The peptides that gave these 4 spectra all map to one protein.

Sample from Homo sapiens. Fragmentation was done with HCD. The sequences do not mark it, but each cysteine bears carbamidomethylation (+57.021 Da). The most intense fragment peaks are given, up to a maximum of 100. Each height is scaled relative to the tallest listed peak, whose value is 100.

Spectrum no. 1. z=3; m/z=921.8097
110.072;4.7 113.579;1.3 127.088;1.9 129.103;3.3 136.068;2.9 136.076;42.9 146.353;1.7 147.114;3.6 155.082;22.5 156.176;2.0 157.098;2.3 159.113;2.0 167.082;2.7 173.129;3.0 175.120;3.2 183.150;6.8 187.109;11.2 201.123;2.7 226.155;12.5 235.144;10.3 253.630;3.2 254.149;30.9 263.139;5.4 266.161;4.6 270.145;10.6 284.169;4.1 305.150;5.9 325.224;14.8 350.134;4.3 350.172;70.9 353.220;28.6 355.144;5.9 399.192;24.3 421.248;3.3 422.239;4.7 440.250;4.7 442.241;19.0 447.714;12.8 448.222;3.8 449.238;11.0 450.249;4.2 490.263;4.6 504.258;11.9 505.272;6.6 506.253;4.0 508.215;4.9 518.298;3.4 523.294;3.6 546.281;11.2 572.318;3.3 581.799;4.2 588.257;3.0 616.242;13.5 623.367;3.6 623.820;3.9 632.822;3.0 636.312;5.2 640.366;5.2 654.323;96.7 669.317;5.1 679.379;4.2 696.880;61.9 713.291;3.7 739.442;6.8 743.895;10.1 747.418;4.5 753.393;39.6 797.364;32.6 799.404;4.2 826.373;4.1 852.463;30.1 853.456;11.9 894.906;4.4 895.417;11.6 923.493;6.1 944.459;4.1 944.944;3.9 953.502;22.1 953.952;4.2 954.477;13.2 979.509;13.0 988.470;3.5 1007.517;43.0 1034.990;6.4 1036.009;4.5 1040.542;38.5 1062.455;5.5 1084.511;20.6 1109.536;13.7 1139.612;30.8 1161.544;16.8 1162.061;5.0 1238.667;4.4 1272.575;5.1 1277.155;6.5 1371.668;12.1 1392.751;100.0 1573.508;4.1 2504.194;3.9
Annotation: 147.114 y1; 284.169 y2; 442.241 y4; 654.323 y6; 753.393 y7; 852.463 y8; 953.502 y9; 1040.542 y10; 1139.612 y11; 1238.667 y12; 1392.751 y14; 696.880 y14 2+; 1277.155 y25 2+; 826.373 b8; 1109.536 b11; 1371.668 b13; 129.103 y1-H2O; 266.161 y2-H2O; 636.312 y6-H2O; 183.150 a2; 127.088 internal PG-CO; 155.082 internal PG; 157.098 internal GV; 159.113 internal SV-CO; 173.129 internal TV-CO; 187.109 internal SV; 201.123 internal TV; 235.144 internal VY-CO; 254.149 internal VPG; 263.139 internal VY; 350.172 internal SVY; 353.220 internal VPGV; 399.192 internal VPDS; 440.250 internal PGVVS; 449.238 internal SVYV; 508.215 internal PDSAH; 616.242 internal PGMSEN; 110.072 imm. H; 136.076 imm. Y
ID: PLPGMSENPSVYVPGVVSTVVPDSAHK
How sure: 0.99

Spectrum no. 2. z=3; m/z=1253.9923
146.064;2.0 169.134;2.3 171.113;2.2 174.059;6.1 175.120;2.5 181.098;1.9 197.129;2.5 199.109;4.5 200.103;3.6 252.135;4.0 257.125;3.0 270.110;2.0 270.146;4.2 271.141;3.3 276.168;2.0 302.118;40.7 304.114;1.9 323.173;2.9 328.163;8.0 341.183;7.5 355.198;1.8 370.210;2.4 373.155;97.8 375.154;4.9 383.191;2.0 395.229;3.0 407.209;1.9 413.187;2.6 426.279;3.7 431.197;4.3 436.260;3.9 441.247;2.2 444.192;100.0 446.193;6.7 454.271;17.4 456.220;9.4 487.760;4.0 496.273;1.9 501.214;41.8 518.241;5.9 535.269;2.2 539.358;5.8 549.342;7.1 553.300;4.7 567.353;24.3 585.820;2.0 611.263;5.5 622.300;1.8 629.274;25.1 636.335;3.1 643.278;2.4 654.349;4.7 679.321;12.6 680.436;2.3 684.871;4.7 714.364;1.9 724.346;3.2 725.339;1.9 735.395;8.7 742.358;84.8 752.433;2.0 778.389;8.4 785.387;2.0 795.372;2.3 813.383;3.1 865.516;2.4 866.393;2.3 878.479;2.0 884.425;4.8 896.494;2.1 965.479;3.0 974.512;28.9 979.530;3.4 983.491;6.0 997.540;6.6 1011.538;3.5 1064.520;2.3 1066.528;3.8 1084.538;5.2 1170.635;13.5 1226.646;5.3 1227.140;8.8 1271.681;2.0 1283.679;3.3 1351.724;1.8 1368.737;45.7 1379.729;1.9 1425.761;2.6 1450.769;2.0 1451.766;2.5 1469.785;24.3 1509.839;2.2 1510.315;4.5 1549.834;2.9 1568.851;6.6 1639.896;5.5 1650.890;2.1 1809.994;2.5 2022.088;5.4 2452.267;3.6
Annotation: 175.120 y1; 276.168 y2; 407.209 y3; 535.269 y4; 622.300 y5; 679.321 y6; 778.389 y7; 974.512 y9; 487.760 y9 2+; 1170.635 y11; 585.820 y11 2+; 1271.681 y12; 1368.737 y13; 684.871 y13 2+; 1469.785 y14; 735.395 y14 2+; 1568.851 y15; 1639.896 y16; 1809.994 y18; 2022.088 y20; 1011.538 y20 2+; 2452.267 y24; 1226.646 y24 2+; 1425.761 y28 2+; 174.059 b1; 302.118 b2; 373.155 b3; 444.192 b4; 501.214 b5; 629.274 b6; 742.358 b7; 518.241 y4-NH3; 1451.766 y14-H2O; 896.494 y18-H2O 2+; 611.263 b6-H2O; 724.346 b7-H2O; 1064.520 b11-H2O; 146.064 a1; 714.364 a7; 169.134 internal PV-CO; 171.113 internal GL; 181.098 internal PT-H2O; 197.129 internal PV; 199.109 internal PT; 200.103 internal QA; 252.135 internal PAT-H2O; 257.125 internal AGQ; 270.110 internal PDG; 270.146 internal PAT; 271.141 internal QAA; 328.163 internal QAAG; 341.183 internal PATA; 370.210 internal AGQI; 383.191 internal PDGL; 395.229 internal PTPV; 431.197 internal PTMT; 549.342 internal PVPVVG; 553.300 internal PDGLAV; 567.353 internal PATALL; 643.278 internal PTMTPD; 1227.140 y24 2+ iso1
ID: [Acetyl]-MQAAGQIPATALLPTMTPDGLAVTPTPVPVVGSQMTR
How sure: 0.99

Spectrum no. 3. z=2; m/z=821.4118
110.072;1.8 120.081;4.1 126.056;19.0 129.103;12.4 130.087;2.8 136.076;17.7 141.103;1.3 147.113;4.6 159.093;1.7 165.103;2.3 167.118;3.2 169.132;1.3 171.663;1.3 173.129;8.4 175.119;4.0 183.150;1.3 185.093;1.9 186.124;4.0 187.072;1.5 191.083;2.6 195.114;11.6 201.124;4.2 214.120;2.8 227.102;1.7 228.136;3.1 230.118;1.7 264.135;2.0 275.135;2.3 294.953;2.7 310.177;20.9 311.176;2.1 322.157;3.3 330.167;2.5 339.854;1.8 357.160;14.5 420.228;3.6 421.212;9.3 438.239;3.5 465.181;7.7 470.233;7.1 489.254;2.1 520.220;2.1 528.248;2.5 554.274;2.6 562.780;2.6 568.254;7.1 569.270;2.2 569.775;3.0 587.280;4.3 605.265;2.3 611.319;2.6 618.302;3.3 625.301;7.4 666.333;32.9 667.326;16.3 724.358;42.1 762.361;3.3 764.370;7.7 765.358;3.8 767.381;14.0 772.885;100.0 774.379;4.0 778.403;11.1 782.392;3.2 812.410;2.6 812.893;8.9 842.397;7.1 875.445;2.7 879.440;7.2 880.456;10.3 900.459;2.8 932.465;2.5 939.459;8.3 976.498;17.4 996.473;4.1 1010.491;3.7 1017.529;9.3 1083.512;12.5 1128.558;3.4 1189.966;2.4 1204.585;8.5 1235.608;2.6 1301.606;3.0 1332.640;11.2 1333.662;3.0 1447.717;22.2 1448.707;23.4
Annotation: 147.113 y1; 310.177 y2; 438.239 y3; 569.270 y4; 666.333 y5; 767.381 y6; 880.456 y7; 1017.529 y8; 1447.717 y12; 724.358 y12 2+; 772.885 y13 2+; 195.114 b2; 625.301 b6; 762.361 b7; 875.445 b8; 976.498 b9; 1204.585 b11; 1332.640 b12; 129.103 y1-H2O; 130.087 y1-NH3; 420.228 y3-H2O; 421.212 y3-NH3; 1128.558 y9-H2O; 667.326 y11-NH3 2+; 764.370 y13-NH3 2+; 167.118 a2; 812.410 parent-H2O 2+; 812.893 parent-NH3 2+; 357.160 internal PMQ; 528.248 internal PPGFE; 568.254 internal PGFEH; 110.072 imm. H; 120.081 imm. F; 136.076 imm. Y
ID: PPPGFEHITPMQYK
How sure: 0.99

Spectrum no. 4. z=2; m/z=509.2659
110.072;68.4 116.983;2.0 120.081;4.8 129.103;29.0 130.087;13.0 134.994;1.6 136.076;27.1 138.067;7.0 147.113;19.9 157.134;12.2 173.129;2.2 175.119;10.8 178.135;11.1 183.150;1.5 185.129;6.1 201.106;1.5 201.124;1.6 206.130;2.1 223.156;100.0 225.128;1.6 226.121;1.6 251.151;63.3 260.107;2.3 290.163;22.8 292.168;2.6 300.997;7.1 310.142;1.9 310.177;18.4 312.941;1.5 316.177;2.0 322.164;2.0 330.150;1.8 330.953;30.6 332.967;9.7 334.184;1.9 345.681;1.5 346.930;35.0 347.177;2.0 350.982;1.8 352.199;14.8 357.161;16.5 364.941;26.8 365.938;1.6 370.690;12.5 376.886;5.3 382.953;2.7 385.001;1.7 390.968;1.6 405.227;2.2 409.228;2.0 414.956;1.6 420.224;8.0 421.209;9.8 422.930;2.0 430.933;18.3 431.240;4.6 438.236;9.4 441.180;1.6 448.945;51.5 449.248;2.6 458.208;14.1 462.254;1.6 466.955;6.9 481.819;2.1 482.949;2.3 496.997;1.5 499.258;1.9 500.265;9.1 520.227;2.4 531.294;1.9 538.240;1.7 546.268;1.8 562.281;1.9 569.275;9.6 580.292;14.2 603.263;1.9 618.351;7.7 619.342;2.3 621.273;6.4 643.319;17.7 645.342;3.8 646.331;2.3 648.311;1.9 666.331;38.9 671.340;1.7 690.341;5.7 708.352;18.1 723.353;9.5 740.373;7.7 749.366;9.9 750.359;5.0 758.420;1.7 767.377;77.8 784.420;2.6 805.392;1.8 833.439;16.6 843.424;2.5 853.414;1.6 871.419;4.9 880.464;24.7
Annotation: 147.113 y1; 310.177 y2; 438.236 y3; 569.275 y4; 666.331 y5; 767.377 y6; 880.464 y7; 251.151 b2; 352.199 b3; 449.248 b4; 225.128 b4 2+; 580.292 b5; 708.352 b6; 871.419 b7; 129.103 y1-H2O; 130.087 y1-NH3; 292.168 y2-H2O; 420.224 y3-H2O; 421.209 y3-NH3; 749.366 y6-H2O; 334.184 b3-H2O; 431.240 b4-H2O; 562.281 b5-H2O; 690.341 b6-H2O; 223.156 a2; 843.424 a7; 260.107 internal MQ; 330.150 internal TPM; 357.161 internal PMQ; 458.208 internal TPMQ; 520.227 internal PMQY; 110.072 imm. H; 136.076 imm. Y
ID: HITPMQYK
How sure: 0.99

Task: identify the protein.
Splicing factor U2AF 65 kDa subunit (U2AF2, P26368).

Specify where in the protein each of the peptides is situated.
PPPGFEHITPMQYK (95-108), HITPMQYK (101-108), MQAAGQIPATALLPTMTPDGLAVTPTPVPVVGSQMTR (110-146), PLPGMSENPSVYVPGVVSTVVPDSAHK (234-260).

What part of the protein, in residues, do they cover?
Residue count: 78 covered of 475 total (16%).